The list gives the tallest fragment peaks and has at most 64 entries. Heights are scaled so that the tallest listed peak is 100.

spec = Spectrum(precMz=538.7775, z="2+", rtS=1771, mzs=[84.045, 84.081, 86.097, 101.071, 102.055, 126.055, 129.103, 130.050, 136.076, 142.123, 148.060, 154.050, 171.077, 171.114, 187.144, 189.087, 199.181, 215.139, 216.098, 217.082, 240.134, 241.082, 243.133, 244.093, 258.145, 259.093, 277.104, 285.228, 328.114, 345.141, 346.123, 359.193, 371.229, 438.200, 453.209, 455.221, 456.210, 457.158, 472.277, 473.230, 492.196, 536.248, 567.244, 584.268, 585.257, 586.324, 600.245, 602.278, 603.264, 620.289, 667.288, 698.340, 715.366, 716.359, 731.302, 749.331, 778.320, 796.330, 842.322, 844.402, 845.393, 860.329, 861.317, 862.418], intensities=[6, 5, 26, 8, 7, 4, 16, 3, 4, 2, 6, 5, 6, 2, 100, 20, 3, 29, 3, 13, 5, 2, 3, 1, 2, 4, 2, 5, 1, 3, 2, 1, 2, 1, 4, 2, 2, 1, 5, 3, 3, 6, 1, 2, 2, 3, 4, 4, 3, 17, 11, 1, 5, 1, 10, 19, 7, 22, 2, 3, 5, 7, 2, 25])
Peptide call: TLIEKTNEE 0.99
PTMs: none
Formula: C45H77N11O19
Theoretical neutral mass: 1075.5397 Da
Precursor error: +0.7 ppm
Share of listed intensity explained: 60%
Bonds covered: 6 of 8
Order not fixed by the main ion series: T1-L2, T6-N7
Peak assignments: 84.045 [imm E-H2O], 84.081 [imm K-NH3], 86.097 [imm L/I], 102.055 [imm E], 130.050 [y1-H2O], 148.060 [y1], 187.144 [a2], 215.139 [b2], 216.098 [internal TN], 240.134 [internal EK-H2O], 243.133 [internal IE], 244.093 [internal NE], 258.145 [internal EK], 259.093 [y2-H2O], 277.104 [y2], 345.141 [internal TNE], 359.193 [internal EKT], 371.229 [internal IEK], 472.277 [internal IEKT], 492.196 [y4], 602.278 [y5-H2O], 603.264 [y5-NH3], 620.289 [y5], 749.331 [y6], 844.402 [y7-H2O], 845.393 [y7-NH3], 862.418 [y7]

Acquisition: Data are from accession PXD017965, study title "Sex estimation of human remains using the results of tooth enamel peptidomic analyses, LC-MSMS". Species: Homo sapiens. Enamel etched with 1.5 M HCl (three 4-min or one 10-min incubation), dried, desalted on SDB-XC StageTips; nanoLC on 50 cm C18 column, Q Exactive Plus, data-dependent HCD MS/MS. Conditions of this sample: material: tooth enamel (archaeological remains). Was there a digestion step? No, the peptides were measured without protease treatment.